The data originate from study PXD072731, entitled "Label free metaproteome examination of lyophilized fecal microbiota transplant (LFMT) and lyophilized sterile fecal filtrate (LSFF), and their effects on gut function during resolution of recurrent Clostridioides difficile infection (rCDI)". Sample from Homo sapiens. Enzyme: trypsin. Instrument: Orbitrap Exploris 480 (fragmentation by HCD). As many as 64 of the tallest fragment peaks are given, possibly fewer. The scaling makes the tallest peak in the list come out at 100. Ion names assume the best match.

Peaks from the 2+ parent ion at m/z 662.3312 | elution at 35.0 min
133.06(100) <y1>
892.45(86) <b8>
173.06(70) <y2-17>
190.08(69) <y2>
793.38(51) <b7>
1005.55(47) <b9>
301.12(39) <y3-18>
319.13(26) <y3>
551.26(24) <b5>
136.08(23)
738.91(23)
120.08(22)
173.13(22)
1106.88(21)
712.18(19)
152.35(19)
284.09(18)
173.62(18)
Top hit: LGEHNIEVLEGN (confidence 0.99)
Modifications: none
Formula: C56H90N16O21
Mass error: +0.9 ppm
Bond coverage: 6 of 11
Neutral mass: 1322.648 Da
Cleavage: one end was not made by the enzyme
Order not fixed by the main ion series: L1-N5, I6-E7